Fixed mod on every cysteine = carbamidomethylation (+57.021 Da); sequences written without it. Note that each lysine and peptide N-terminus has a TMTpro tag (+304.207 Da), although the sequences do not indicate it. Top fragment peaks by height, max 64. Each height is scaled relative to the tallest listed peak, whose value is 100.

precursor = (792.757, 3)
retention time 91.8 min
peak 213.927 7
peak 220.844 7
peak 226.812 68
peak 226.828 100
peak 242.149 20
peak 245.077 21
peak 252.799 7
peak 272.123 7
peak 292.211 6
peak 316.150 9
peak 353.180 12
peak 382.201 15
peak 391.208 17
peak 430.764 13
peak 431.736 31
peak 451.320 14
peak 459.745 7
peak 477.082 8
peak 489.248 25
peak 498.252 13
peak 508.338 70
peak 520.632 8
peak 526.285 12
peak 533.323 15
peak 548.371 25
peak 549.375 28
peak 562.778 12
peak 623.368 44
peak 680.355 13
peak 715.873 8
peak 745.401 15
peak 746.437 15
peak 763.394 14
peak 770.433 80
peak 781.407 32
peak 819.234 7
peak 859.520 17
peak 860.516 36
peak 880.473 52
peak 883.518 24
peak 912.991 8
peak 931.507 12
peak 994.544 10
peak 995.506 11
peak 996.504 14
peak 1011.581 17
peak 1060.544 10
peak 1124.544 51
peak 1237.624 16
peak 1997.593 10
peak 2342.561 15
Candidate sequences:
1) LDM[+15.9949]TVDELQQIFDGK [99%]
Modified residues: oxidation on M3 | Chemical formula: C92[13C]14H172N20[15N]4O34S | Matched intensity: 48% | Protein's organism: Bdellovibrio bacteriovorus | Neutral mass: 2375.249 Da | Stretches of unproven order: L1-D2
Assigned peaks:
242.149 LQ internal
245.077 DE internal
316.150 TVD internal
451.320 y1
508.338 y2
533.323 b2
623.368 y3
680.355 b3
763.394 b4-H2O
770.433 y4
781.407 b4
880.473 b5
883.518 y5
931.507 b6-CH4SO
994.544 y6-NH3
995.506 b6
1011.581 y6
1060.544 b7-CH4SO
1124.544 b7
1237.624 b8

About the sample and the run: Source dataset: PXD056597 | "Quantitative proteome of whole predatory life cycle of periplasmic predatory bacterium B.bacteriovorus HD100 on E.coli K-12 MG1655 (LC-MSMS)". Source species: Bdellovibrio bacteriovorus HD100. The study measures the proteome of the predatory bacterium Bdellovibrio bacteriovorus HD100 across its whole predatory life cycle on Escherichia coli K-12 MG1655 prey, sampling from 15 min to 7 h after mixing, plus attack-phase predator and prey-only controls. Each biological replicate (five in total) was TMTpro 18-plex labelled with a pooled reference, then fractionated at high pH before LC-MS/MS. Recorded for this sample: strain: HD100 and K-12 MG1655; material: cell pellet; genotype: wild type; medium: Ca/HEPES buffer. Digestion enzyme: trypsin. The instrument used was Orbitrap Fusion Lumos.